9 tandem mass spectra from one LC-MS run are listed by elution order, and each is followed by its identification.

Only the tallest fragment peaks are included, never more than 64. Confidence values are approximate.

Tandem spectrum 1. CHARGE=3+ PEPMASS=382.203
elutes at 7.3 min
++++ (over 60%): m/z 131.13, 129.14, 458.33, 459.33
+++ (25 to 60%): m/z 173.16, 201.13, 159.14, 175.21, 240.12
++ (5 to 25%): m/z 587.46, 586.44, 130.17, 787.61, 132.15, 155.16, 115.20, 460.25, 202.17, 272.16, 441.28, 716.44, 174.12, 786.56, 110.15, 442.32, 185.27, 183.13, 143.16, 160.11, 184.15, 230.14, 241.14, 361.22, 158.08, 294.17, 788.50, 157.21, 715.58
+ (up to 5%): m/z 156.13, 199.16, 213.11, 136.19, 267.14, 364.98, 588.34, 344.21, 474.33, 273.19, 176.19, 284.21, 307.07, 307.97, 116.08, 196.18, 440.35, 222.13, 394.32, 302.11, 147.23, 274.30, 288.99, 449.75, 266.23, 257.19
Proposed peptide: SAAEAEKPSVR - 99%
What each peak is: y1 +R = 175.21; y3 +SV = 361.22; y4 +P = 458.33; y5 +K = 586.44; y6 +E = 715.58; y7 +A = 786.56; b2 +SA = 159.14; b3 +A = 230.14; y1-H2O = 157.21; y4-H2O = 440.35; y4-NH3 = 441.28; a2 = 131.13

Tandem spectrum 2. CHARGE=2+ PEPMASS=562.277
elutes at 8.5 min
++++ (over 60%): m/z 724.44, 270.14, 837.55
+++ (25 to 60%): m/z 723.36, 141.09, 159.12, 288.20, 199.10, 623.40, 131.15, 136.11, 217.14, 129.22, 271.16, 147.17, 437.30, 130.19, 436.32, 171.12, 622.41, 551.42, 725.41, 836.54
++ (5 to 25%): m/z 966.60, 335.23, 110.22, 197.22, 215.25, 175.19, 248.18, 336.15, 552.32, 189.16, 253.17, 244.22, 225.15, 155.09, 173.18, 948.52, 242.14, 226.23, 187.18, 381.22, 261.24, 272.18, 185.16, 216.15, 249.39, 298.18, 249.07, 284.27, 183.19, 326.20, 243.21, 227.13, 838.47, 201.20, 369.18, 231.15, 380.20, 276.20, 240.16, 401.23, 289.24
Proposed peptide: ASELTADTSTK - 99%
What each peak is: y1 +K = 147.17; y2 +T = 248.18; y3 +S = 335.23; y4 +T = 436.32; y5 +D = 551.42; y5^2 = 276.20; y6 +A = 622.41; y7 +T = 723.36; y8 +L = 836.54; b2 +AS = 159.12; b3 +E = 288.20; b4 +L = 401.23; y1-H2O = 129.22; y2-NH3 = 231.15; y9-NH3 = 948.52; b2-H2O = 141.09; b3-H2O = 270.14; a2 = 131.15

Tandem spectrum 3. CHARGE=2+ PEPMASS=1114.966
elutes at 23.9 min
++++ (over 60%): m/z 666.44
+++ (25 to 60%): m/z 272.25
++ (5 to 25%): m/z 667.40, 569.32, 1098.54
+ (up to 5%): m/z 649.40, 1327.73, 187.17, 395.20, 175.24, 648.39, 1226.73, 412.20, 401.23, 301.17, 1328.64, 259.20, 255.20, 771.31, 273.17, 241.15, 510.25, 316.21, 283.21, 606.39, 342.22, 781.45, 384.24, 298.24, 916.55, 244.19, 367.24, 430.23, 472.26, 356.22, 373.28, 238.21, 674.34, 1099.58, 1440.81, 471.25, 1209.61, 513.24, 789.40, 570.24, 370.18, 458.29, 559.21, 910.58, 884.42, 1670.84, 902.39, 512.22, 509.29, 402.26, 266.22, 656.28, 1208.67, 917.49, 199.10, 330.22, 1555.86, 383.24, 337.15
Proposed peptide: GGGEEEDDLTQGMEDPPAEPR - 99%
What each peak is: y1 +R = 175.24; y2 +P = 272.25; y3 +E = 401.23; y5 +PA = 569.32; y6 +P = 666.44; y7 +D = 781.45; y10 +GME = 1098.54; y11 +Q = 1226.73; y12 +T = 1327.73; b4 = 301.17; y2-NH3 = 255.20; y6-H2O = 648.39; y6-NH3 = 649.40; b4-H2O = 283.21; b5-H2O = 412.20; b8-H2O = 771.31; y5 13C = 570.24; y6 13C = 667.40; y10 13C = 1099.58; y12 13C = 1328.64

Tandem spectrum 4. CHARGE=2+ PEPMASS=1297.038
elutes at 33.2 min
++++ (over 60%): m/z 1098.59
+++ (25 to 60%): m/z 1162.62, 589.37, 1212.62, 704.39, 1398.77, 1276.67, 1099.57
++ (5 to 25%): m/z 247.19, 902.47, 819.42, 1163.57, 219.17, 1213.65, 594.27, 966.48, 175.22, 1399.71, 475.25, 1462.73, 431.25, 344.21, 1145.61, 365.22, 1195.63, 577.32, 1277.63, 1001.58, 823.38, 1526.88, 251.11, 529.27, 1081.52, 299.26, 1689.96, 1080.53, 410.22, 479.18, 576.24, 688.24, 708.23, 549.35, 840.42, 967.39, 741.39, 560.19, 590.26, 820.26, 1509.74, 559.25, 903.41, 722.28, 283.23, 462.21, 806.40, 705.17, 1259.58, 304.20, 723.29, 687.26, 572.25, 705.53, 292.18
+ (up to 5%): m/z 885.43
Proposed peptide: VFYSNNDYQWNPVM[+15.9949]DDNGNER - 99%
What each peak is: y1 +R = 175.22; y2 +E = 304.20; y4 +GN = 475.25; y5 +N = 589.37; y6 +D = 704.39; y7 +D = 819.42; y8 +M[+15.9949] = 966.48; y10 +PV = 1162.62; y11 +N = 1276.67; y12 +W = 1462.73; b2 +VF = 247.19; b3 +Y = 410.22; b7 = 840.42; y5-NH3 = 572.25; y6-NH3 = 687.26; y10-NH3 = 1145.61; y11-NH3 = 1259.58; b4-H2O = 479.18; b5-NH3 = 594.27; b7-NH3 = 823.38; a2 = 219.17; y5 13C = 590.26; y7 13C = 820.26; y8 13C = 967.39; y10 13C = 1163.57; y11 13C = 1277.63

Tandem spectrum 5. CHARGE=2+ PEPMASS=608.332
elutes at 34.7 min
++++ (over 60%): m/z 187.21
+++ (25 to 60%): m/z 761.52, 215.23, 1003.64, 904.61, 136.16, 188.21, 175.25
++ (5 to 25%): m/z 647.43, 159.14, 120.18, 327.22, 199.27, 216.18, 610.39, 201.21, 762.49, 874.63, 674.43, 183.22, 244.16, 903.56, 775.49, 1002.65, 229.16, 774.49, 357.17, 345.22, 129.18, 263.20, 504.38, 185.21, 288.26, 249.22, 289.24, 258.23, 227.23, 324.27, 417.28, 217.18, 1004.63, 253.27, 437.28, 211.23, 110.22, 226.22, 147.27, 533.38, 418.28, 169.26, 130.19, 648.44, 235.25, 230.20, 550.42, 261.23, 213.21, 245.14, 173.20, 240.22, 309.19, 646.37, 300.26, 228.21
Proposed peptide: TLVEQLDELR - 90%
What each peak is: y1 +R = 175.25; y2 +L = 288.26; y3 +E = 417.28; b2 +TL = 215.23; a2 = 187.21

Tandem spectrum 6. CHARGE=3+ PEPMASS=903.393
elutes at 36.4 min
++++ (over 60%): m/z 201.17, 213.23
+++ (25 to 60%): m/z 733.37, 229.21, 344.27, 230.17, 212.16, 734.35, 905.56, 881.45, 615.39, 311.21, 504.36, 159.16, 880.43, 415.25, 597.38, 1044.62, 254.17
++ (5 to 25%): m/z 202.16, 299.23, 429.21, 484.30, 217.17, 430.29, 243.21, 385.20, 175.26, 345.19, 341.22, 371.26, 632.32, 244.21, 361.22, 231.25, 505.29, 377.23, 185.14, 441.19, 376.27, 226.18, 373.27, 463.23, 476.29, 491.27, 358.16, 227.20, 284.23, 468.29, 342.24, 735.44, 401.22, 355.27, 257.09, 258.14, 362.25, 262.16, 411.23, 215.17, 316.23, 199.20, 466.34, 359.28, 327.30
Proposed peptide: DIMNDFNQQTTQNDYFTQQNSR - 90%
What each peak is: y1 +R = 175.26; y2 +S = 262.16; y3 +N = 376.27; y4 +Q = 504.36; y5 +Q = 632.32; y6 +T = 733.37; y7 +F = 880.43; b2 +DI = 229.21; a2 = 201.17

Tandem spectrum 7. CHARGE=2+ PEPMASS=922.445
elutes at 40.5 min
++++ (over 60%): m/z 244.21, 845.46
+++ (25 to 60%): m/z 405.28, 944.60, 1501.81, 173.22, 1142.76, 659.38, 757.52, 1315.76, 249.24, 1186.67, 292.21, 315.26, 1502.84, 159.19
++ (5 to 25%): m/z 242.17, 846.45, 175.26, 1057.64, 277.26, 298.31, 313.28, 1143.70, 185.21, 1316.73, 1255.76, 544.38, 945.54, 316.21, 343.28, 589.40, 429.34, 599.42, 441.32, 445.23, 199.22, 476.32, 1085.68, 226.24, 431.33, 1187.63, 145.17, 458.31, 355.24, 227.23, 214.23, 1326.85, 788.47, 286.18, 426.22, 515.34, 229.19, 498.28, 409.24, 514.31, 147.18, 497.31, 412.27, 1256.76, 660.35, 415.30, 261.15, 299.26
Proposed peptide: TAAVWEEIVGEGSGPGER - 99%
What each peak is: y1 +R = 175.26; y4 +PGE = 458.31; y5 +G = 515.34; y7 +GS = 659.38; y8 +E = 788.47; y9 +G = 845.46; y10 +V = 944.60; y11 +I = 1057.64; y12 +E = 1186.67; y13 +E = 1315.76; y14 +W = 1501.81; b2 +TA = 173.22; b3 +A = 244.21; b4 +V = 343.28; y2-H2O = 286.18; y4-NH3 = 441.32; y5-H2O = 497.31; y5-NH3 = 498.28; b3-H2O = 226.24; a2 = 145.17; a4 = 315.26; Imm-W = 159.19; y7 13C = 660.35; y9 13C = 846.45; y10 13C = 945.54; y12 13C = 1187.63; y13 13C = 1316.73; y14 13C = 1502.84

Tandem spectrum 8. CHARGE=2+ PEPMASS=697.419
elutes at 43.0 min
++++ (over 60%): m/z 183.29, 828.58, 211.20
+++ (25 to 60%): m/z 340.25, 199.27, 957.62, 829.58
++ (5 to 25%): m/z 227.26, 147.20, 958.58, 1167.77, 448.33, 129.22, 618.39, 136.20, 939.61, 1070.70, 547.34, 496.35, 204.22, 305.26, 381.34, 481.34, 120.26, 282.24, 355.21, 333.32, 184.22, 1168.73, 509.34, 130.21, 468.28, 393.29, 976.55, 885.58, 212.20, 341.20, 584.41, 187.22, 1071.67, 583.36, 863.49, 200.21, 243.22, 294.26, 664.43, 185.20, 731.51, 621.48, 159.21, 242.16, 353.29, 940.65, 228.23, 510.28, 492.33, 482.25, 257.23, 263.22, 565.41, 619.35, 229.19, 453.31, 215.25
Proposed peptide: ILPIEPLAVDSVK - 99%
What each peak is: y1 +K = 147.20; y3 +SV = 333.32; y4 +D = 448.33; y5 +V = 547.34; y6 +A = 618.39; y7 +L = 731.51; y8 +P = 828.58; y9 +E = 957.62; y10 +I = 1070.70; y11 +P = 1167.77; y11^2 = 584.41; b2 +IL = 227.26; y1-H2O = 129.22; y9-H2O = 939.61; a2 = 199.27; y6 13C = 619.35; y8 13C = 829.58; y9 13C = 958.58; y10 13C = 1071.67; y11 13C = 1168.73

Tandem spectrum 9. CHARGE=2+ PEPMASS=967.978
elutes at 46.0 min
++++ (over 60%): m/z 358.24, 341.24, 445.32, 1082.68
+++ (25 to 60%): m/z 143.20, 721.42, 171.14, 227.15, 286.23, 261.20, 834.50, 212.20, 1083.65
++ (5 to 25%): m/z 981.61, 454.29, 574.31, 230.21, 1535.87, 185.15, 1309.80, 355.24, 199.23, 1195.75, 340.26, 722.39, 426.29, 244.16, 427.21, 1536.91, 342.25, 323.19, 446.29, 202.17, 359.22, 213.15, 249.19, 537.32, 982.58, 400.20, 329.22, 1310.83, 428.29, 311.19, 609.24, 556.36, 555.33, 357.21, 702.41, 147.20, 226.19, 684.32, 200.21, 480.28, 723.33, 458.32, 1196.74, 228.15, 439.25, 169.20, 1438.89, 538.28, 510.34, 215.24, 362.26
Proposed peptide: AVDNPENITFIFESPNK - 99%
What each peak is: y1 +K = 147.20; y2 +N = 261.20; y3 +P = 358.24; y4 +S = 445.32; y5 +E = 574.31; y6 +F = 721.42; y7 +I = 834.50; y8 +F = 981.61; y9 +T = 1082.68; y10 +I = 1195.75; y11 +N = 1309.80; y12 +E = 1438.89; y13 +P = 1535.87; b2 +AV = 171.14; b3 +D = 286.23; b4 +N = 400.20; y2-NH3 = 244.16; y3-H2O = 340.26; y3-NH3 = 341.24; y5-H2O = 556.36; b5-NH3 = 480.28; b6-NH3 = 609.24; a2 = 143.20; y3 13C = 359.22; y4 13C = 446.29; y8 13C = 982.58; y9 13C = 1083.65; y10 13C = 1196.74; y11 13C = 1310.83; y13 13C = 1536.91

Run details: The sample comes from Apis mellifera. The study maps the cell surface proteome (surfaceome) of honey bee hemocytes to catalogue proteins that mediate immune cell interactions. Hemocytes were shaved with trypsin to release surface peptides, which were analysed by shotgun proteomics alongside transcriptomics. The peptides result from digestion with trypsin. Instrument used: Orbitrap Exploris 240. Fragmentation used: HCD. The fragment scans are low resolution (about ±0.5 m/z).